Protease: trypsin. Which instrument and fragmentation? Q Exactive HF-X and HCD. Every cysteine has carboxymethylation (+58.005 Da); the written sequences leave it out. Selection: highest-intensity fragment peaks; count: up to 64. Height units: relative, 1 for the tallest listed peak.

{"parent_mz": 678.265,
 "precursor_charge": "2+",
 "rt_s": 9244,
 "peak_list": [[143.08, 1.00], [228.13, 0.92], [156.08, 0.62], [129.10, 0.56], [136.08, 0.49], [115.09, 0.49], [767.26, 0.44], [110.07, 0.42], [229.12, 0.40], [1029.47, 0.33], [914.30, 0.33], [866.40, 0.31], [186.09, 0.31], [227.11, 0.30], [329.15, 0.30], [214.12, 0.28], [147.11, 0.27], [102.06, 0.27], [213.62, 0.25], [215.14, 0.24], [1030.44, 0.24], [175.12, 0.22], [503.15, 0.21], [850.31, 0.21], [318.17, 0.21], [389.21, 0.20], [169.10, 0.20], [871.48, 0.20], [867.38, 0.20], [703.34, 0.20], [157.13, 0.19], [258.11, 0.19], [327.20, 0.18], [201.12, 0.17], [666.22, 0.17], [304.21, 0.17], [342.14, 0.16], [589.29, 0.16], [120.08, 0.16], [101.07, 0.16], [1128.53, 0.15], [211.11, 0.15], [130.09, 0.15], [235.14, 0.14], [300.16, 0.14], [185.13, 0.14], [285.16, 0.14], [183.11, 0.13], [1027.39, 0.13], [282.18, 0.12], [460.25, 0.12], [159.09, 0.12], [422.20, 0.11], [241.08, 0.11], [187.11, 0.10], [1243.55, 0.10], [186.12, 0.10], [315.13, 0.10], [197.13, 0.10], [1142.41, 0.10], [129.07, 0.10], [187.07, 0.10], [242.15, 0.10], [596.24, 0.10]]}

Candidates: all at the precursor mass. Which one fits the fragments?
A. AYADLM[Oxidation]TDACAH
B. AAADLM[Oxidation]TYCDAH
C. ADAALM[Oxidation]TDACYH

Best fit: B
In terms of matched b and y ions, the counts are 2 for A, 12 for B and 8 for C.

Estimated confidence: 99%
Peak labels:
| m/z | ion |
|---|---|
| 110.07 | Imm-H |
| 115.09 | a2 |
| 136.08 | Imm-Y |
| 143.08 | b2 |
| 156.08 | y1 |
| 186.12 | a3 |
| 214.12 | b3 |
| 227.11 | y2 |
| 258.11 | internal-AAD |
| 300.16 | internal-ADL |
| 329.15 | b4 |
| 342.14 | y3 |
| 503.15 | y4 |
| 666.22 | y5 |
| 767.26 | y6 |
| 914.30 | y7 |
| 1027.39 | y8 |
| 1142.41 | y9 |